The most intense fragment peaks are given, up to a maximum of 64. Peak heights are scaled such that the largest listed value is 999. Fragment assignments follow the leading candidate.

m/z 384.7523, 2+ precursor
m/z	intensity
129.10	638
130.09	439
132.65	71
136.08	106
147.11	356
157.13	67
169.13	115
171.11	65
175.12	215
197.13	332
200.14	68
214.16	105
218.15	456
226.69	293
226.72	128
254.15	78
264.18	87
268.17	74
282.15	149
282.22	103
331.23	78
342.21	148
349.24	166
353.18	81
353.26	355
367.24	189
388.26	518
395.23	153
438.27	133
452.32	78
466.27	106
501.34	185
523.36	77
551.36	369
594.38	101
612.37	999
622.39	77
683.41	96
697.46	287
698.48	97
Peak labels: y1-H2O at 129.10, y4 at 388.26, y2 at 218.15, y1-NH3 at 130.09, b6 at 551.36, y1 at 147.11, y7 at 697.46, int. LT(-18.01)LG at 367.24, y5 at 501.34, y7++ at 349.24, b5 at 438.27, int. T(-18.01)LG at 254.15, y3 at 331.23, a6 at 523.36, b7 at 622.39, b3 at 268.17, y2-H2O at 200.14, a2 at 157.13
First choice: ALT(-18.01)LGLAK
Chance of being right: 90%
Monoisotopic mass: 767.4905 Da
Explained intensity: 52%
Bonds covered: 6 of 7
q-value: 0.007
Taxon: Homo sapiens
Neutral mass: 767.490 Da
Order not shown by the fragments: L2-T3

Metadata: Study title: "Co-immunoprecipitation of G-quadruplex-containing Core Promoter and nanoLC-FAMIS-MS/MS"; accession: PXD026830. Sample from Homo sapiens. Sample details: strain: HEK293T; material: nuclear extract; extract: pull-down with biotinylated G4-containing core promoter DNA; treatment: vehicle (DMSO). Proteins were digested with trypsin. The peptide ions were fragmented by HCD; the mass spectrometer was Orbitrap Exploris 480.